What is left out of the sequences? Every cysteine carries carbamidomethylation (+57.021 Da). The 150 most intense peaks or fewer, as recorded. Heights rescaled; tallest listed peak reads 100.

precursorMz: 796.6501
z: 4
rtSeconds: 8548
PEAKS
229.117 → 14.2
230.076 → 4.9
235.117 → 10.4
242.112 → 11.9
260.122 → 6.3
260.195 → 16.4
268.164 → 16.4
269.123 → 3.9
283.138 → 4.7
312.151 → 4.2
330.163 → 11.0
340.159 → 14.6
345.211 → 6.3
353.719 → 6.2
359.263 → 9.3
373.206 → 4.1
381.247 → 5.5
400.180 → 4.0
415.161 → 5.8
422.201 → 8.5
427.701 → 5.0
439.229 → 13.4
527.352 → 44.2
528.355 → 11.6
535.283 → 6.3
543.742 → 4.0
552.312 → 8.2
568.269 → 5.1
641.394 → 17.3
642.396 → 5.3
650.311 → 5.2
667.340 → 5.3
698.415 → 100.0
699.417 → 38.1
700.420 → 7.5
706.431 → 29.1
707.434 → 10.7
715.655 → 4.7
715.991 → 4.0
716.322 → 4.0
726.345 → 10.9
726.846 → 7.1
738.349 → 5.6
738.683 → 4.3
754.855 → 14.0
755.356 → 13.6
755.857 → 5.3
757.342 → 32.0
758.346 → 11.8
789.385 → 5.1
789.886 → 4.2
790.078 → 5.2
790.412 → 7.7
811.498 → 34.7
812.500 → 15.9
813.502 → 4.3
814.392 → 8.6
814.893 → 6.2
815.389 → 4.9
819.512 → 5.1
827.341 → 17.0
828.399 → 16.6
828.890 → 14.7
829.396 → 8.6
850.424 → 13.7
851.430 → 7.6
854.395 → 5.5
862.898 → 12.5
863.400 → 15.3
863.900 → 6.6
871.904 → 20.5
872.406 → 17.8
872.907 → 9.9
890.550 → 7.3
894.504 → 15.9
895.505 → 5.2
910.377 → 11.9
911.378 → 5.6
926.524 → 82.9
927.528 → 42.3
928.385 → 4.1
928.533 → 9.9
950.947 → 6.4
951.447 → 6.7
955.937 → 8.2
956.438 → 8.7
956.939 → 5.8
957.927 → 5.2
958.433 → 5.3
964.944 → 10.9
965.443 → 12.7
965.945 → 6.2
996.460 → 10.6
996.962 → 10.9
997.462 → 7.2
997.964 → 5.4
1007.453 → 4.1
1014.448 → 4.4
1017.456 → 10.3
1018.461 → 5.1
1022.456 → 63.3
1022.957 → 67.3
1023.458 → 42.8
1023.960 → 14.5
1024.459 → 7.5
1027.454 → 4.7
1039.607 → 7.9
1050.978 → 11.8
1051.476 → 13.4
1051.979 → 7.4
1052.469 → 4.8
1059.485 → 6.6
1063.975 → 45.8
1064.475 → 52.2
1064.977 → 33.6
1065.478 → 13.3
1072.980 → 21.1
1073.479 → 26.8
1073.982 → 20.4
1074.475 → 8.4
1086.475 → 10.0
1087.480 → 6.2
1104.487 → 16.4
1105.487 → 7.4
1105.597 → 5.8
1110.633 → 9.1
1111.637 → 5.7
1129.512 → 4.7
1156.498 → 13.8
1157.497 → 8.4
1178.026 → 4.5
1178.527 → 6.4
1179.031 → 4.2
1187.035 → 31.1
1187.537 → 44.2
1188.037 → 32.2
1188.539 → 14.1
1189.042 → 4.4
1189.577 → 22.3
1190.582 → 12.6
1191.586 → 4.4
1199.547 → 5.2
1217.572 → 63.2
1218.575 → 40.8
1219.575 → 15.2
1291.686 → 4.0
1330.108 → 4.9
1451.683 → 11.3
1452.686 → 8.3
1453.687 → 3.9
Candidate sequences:
* DNIREEPYSLPHGFSWDTLDLGNPAVLK - 99%
PTMs: none | Formula: C144H215N37O45 | Calculated monoisotopic mass: 3182.5673 Da | Precursor error: +1.3 ppm | Bond coverage: 19 of 27 | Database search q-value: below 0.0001 | Precursor neutral mass: 3182.571 Da
Matched peaks: 260.195 y2, 359.263 y3, 527.352 y5, 641.394 y6, 698.415 y7, 811.498 y8, 926.524 y9, 1039.607 y10, 230.076 b2, 757.342 b6, 854.395 b7, 427.701 b7(2+), 1017.456 b8, 1104.487 b9, 1217.572 b10, 1451.683 b12, 726.345 b12(2+), 754.855 b13(2+), 871.904 b15(2+), 964.944 b16(2+), 1022.456 b17(2+), 1072.980 b18(2+), 715.655 b18(3+), 1129.512 b19(2+), 1187.035 b20(2+), 1086.475 b9-H2O, 543.742 b9-H2O(2+), 862.898 b15-H2O(2+), 955.937 b16-H2O(2+), 1063.975 b18-H2O(2+), 1178.026 b20-H2O(2+), 1189.577 a10, 229.117 internal LD, 235.117 internal PH, 268.164 internal PAV, 269.123 internal GNP, 283.138 internal NPA, 312.151 internal DTL-H2O, 330.163 internal DTL, 340.159 internal GNPA, 381.247 internal PAVL, 400.180 internal DLGN, 528.355 y5 isotope, 642.396 y6 isotope, 699.417 y7 isotope, 700.420 y7 2nd isotope, 715.991 b18(3+) isotope, 716.322 b18(3+) 2nd isotope, 726.846 b12(2+) isotope, 755.356 b13(2+) isotope, 755.857 b13(2+) 2nd isotope, 758.346 b6 isotope, 812.500 y8 isotope, 813.502 y8 2nd isotope, 863.400 b15-H2O(2+) isotope, 863.900 b15-H2O(2+) 2nd isotope, 872.406 b15(2+) isotope, 872.907 b15(2+) 2nd isotope, 927.528 y9 isotope, 928.533 y9 2nd isotope, 956.438 b16-H2O(2+) isotope, 956.939 b16-H2O(2+) 2nd isotope, 965.443 b16(2+) isotope, 965.945 b16(2+) 2nd isotope, 1018.461 b8 isotope, 1022.957 b17(2+) isotope, 1023.458 b17(2+) 2nd isotope, 1023.960 b17(2+) 3rd isotope, 1064.475 b18-H2O(2+) isotope, 1064.977 b18-H2O(2+) 2nd isotope, 1065.478 b18-H2O(2+) 3rd isotope, 1073.479 b18(2+) isotope, 1073.982 b18(2+) 2nd isotope, 1074.475 b18(2+) 3rd isotope, 1087.480 b9-H2O isotope, 1105.487 b9 isotope, 1178.527 b20-H2O(2+) isotope, 1179.031 b20-H2O(2+) 2nd isotope, 1187.537 b20(2+) isotope, 1188.037 b20(2+) 2nd isotope, 1188.539 b20(2+) 3rd isotope, 1190.582 a10 isotope, 1191.586 a10 2nd isotope, 1218.575 b10 isotope, 1219.575 b10 2nd isotope, 1452.686 b12 isotope, 1453.687 b12 2nd isotope

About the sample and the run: The sample analysed here came from Sparus aurata. The sample: material: skin mucus; treatment: hypoxia. Protease: trypsin. Instrument for these spectra: Q Exactive.